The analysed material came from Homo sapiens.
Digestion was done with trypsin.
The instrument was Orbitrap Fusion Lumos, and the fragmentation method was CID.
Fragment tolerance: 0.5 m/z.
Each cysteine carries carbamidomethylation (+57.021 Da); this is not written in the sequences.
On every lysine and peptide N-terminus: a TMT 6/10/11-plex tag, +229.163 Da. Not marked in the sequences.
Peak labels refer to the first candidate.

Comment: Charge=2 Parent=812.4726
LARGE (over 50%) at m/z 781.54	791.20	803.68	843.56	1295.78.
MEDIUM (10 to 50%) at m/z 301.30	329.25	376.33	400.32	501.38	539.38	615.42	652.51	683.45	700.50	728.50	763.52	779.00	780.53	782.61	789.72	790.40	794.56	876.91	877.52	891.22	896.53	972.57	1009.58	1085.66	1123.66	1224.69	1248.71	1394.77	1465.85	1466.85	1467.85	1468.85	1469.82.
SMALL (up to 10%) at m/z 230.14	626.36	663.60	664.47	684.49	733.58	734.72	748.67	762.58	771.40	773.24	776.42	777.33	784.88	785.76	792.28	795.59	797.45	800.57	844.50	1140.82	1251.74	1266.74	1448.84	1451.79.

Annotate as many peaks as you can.
376.33 (y(1) +K) | 539.38 (y(2) +Y) | 652.51 (y(3) +I) | 781.54 (y(4) +E) | 896.53 (y(5) +D) | 1009.58 (y(6) +I) | 1123.66 (y(7) +N) | 1224.69 (y(8) +T) | 1295.78 (y(9) +A) | 329.25 (b(1) +V) | 400.32 (b(2) +A) | 501.38 (b(3) +T) | 615.42 (b(4) +N) | 728.50 (b(5) +I) | 843.56 (b(6) +D) | 972.57 (b(7) +E) | 1085.66 (b(8) +I) | 1248.71 (b(9) +Y) | 763.52 (y(4)-H2O) | 301.30 (a(1)) | 700.50 (a(5)) | 803.68 (p-H2O++) | 782.61 (y(4) isotope) | 844.50 (b(6) isotope)

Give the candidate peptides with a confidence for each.
VATNIDEIYK
Estimated confidence: very high